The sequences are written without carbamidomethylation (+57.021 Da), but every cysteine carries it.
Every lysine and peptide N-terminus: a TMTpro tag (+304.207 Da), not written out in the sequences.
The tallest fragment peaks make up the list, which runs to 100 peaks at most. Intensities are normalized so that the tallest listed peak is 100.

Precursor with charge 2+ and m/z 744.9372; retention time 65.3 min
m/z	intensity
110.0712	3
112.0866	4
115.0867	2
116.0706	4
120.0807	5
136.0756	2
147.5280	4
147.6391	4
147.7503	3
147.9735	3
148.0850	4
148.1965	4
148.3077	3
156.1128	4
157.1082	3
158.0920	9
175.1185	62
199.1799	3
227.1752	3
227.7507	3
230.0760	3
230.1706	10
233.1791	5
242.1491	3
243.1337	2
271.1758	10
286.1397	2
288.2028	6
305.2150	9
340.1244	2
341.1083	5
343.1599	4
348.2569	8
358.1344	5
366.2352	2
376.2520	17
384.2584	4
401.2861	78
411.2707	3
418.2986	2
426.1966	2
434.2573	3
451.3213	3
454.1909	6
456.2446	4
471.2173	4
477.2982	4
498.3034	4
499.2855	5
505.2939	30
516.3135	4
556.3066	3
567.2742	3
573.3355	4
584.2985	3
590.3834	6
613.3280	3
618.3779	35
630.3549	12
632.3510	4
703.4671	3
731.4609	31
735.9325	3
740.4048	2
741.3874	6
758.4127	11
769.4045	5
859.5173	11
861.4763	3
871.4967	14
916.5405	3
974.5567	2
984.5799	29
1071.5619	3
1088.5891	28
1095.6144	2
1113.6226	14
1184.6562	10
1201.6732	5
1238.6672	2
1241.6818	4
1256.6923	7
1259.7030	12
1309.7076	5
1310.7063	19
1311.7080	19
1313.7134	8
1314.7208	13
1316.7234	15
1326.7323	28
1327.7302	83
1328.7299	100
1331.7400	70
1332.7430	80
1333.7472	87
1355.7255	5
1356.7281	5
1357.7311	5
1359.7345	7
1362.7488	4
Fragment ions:
* 175.1185 = y_1
* 288.2028 = y_2
* 401.2861 = y_3
* 516.3135 = y_4
* 573.3355 = y_5
* 630.3549 = y_6
* 758.4127 = y_7
* 871.4967 = y_8
* 984.5799 = y_9
* 1113.6226 = y_10
* 376.2520 = b_1
* 505.2939 = b_2
* 618.3779 = b_3
* 731.4609 = b_4
* 859.5173 = b_5
* 916.5405 = b_6
* 1088.5891 = b_8
* 1201.6732 = b_9
* 157.1082 = y_1-H2O
* 158.0920 = y_1-NH3
* 271.1758 = y_2-NH3
* 384.2584 = y_3-NH3
* 498.3034 = y_4-H2O
* 499.2855 = y_4-NH3
* 556.3066 = y_5-NH3
* 613.3280 = y_6-NH3
* 740.4048 = y_7-H2O
* 741.3874 = y_7-NH3
* 1095.6144 = y_10-H2O
* 1071.5619 = b_8-NH3
* 1184.6562 = b_9-NH3
* 348.2569 = a_1
* 477.2982 = a_2
* 590.3834 = a_3
* 703.4671 = a_4
* 735.9325 = precursor-H2O 2+
* 230.0760 = internal GGD
* 286.1397 = internal GDL
* 343.1599 = internal GGDL
* 358.1344 = internal QGGD
* 112.0866 = immonium R-NH3
* 305.2150 = cleaved tag
Likeliest peptide: AELLQGGDLLR (firm)
Mass error: -2.3 ppm | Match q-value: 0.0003 | Stretches of unproven order: none

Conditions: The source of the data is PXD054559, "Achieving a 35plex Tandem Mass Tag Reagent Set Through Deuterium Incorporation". The sample material stems from Homo sapiens. Experimental condition: material: cells. Protease used: trypsin. Fragmentation technique: HCD.